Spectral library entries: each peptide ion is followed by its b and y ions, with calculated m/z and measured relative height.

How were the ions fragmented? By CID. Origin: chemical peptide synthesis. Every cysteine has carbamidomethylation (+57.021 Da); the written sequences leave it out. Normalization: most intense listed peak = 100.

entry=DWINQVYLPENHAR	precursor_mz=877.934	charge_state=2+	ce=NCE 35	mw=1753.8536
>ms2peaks
302.114 (5) <b2>
383.215 (6) <y3>
415.198 (3) <b3>
418.722 (1) <y7++>
497.258 (9) <y4>
529.241 (29) <b4>
549.788 (2) <y9++>
613.817 (2) <y10++>
626.300 (5) <y5>
657.299 (7) <b5>
670.839 (11) <y11++>
723.353 (100) <y6>
727.381 (9) <y12++>
755.360 (5) <b12++>
756.367 (13) <b6>
820.421 (23) <y13++>
836.437 (40) <y7>
919.431 (13) <b7>
999.501 (57) <y8>
1032.515 (24) <b8>
1098.569 (14) <y9>
1129.568 (4) <b9>
1226.628 (5) <y10>
1258.610 (1) <b10>
1340.671 (7) <y11>
1509.712 (2) <b12>
1580.749 (2) <b13>

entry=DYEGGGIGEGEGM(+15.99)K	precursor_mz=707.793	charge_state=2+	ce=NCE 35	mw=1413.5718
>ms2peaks
279.098 (13) <b2>
294.148 (2) <y2>
351.170 (14) <y3>
408.140 (10) <b3>
447.205 (2) <y9++>
465.162 (5) <b4>
475.716 (1) <y10++>
480.212 (4) <y4>
504.227 (5) <y11++>
522.183 (6) <b5>
537.234 (35) <y5>
568.748 (46) <y12++>
579.205 (11) <b6>
650.280 (24) <y13++>
666.276 (20) <y6>
692.289 (48) <b7>
723.298 (100) <y7>
749.310 (5) <b8>
836.382 (14) <y8>
878.353 (19) <b9>
893.403 (23) <y9>
935.374 (3) <b10>
950.425 (17) <y10>
1007.446 (66) <y11>
1064.417 (12) <b11>
1121.438 (2) <b12>
1136.489 (13) <y12>
1268.474 (8) <b13>

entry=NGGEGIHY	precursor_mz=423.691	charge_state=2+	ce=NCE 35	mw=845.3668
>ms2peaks
172.072 (8) <b2>
182.081 (25) <y1>
229.093 (5) <b3>
319.140 (18) <y2>
333.154 (8) <b7++>
338.158 (4) <y6++>
358.136 (14) <b4>
366.669 (1) <y7++>
415.157 (100) <b5>
432.224 (3) <y3>
489.246 (31) <y4>
528.241 (3) <b6>
618.288 (7) <y5>
665.300 (39) <b7>
675.310 (13) <y6>
732.331 (7) <y7>

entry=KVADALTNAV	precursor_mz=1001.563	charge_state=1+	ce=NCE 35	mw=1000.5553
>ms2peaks
404.214 (1) <y4>
414.235 (12) <b4>
485.272 (7) <b5>
588.335 (5) <y6>
598.356 (29) <b6>
699.404 (28) <b7>
703.362 (2) <y7>
774.399 (2) <y8>
813.446 (32) <b8>
873.468 (2) <y9>
884.484 (100) <b9>

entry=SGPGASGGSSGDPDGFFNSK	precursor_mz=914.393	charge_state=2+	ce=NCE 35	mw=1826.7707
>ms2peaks
348.188 (6) <y3>
370.172 (7) <b5>
457.204 (3) <b6>
495.256 (19) <y4>
514.226 (2) <b7>
571.247 (1) <b8>
642.325 (6) <y5>
658.279 (5) <b9>
699.346 (67) <y6>
729.810 (2) <y15++>
745.311 (4) <b10>
765.329 (5) <y16++>
793.840 (1) <y17++>
802.333 (3) <b11>
814.373 (4) <y7>
842.366 (100) <y18++>
870.877 (4) <y19++>
917.360 (1) <b12>
1026.453 (9) <y9>
1083.474 (21) <y10>
1129.439 (24) <b14>
1170.506 (24) <y11>
1186.461 (5) <b15>
1257.538 (13) <y12>
1314.560 (15) <y13>
1333.529 (12) <b16>
1371.581 (34) <y14>
1458.613 (43) <y15>
1480.598 (5) <b17>
1529.650 (5) <y16>
1586.672 (4) <y17>
1594.641 (6) <b18>

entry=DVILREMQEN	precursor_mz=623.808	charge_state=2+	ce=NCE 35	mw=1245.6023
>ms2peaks
215.103 (13) <b2>
262.103 (19) <y2>
328.187 (25) <b3>
390.162 (34) <y3>
441.271 (14) <b4>
493.260 (10) <b8++>
516.761 (68) <y8++>
521.202 (12) <y4>
557.782 (47) <b9++>
566.295 (7) <y9++>
597.372 (39) <b5>
650.245 (22) <y5>
726.414 (19) <b6>
806.346 (38) <y6>
857.455 (95) <b7>
919.430 (42) <y7>
985.514 (100) <b8>
1032.514 (16) <y8>
1114.556 (55) <b9>

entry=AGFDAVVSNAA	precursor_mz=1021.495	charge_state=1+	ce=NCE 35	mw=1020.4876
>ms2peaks
461.235 (5) <y5>
560.304 (2) <y6>
561.267 (12) <b6>
631.341 (1) <y7>
660.335 (30) <b7>
746.368 (1) <y8>
747.367 (9) <b8>
861.410 (14) <b9>
893.436 (2) <y9>
932.447 (100) <b10>
950.458 (4) <y10>

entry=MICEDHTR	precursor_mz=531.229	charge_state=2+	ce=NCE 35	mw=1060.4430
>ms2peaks
175.119 (2) <y1>
245.132 (11) <b2>
276.167 (9) <y2>
405.162 (13) <b3>
409.167 (79) <y6++>
413.226 (19) <y3>
465.709 (24) <y7++>
649.232 (5) <b5>
657.295 (23) <y5>
786.291 (9) <b6>
817.326 (100) <y6>
887.339 (4) <b7>
930.410 (6) <y7>

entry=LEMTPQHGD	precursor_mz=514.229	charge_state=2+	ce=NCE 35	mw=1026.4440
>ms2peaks
243.134 (41) <b2>
327.646 (3) <y6++>
328.125 (6) <y3>
374.174 (10) <b3>
393.166 (14) <y7++>
419.200 (3) <b7++>
447.711 (11) <b8++>
456.184 (6) <y4>
457.687 (17) <y8++>
475.222 (41) <b4>
553.237 (59) <y5>
572.275 (5) <b5>
654.284 (38) <y6>
700.333 (2) <b6>
785.325 (100) <y7>
914.367 (5) <y8>